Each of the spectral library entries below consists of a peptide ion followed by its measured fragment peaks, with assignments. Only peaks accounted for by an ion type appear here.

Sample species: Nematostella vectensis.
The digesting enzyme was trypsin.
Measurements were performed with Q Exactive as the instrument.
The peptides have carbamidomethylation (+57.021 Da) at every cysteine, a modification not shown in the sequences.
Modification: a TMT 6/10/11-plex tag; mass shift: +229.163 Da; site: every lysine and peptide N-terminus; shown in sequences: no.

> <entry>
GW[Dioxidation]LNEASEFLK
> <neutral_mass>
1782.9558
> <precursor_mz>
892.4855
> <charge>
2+
#peak_mz | I | label
1480.753 | 86 | y(10)-NH3
1408.687 | 137 | b(10)
1295.608 | 170 | b(9)
1279.695 | 48 | y(9)
1267.605 | 49 | a(9)
1166.621 | 80 | y(8)
1148.534 | 260 | b(8)
1130.518 | 49 | b(8)-H2O
1120.543 | 65 | a(8)
1052.581 | 74 | y(7)
1019.494 | 82 | b(7)
932.465 | 153 | b(6)
923.535 | 178 | y(6)
861.426 | 226 | b(5)
852.500 | 130 | y(5)
833.430 | 103 | a(5)
765.468 | 99 | y(4)
732.384 | 177 | b(4)
704.389 | 32 | a(4)
636.426 | 216 | y(3)
618.343 | 70 | b(3)
590.347 | 109 | a(3)
505.259 | 229 | b(2)
489.358 | 160 | y(2)
477.265 | 85 | a(2)
376.274 | 586 | y(1)
287.190 | 78 | b(1)
259.196 | 32 | a(1)
230.169 | 999 | cleaved tag
120.080 | 120 | immonium F
102.055 | 34 | immonium E
Est. probability: 90%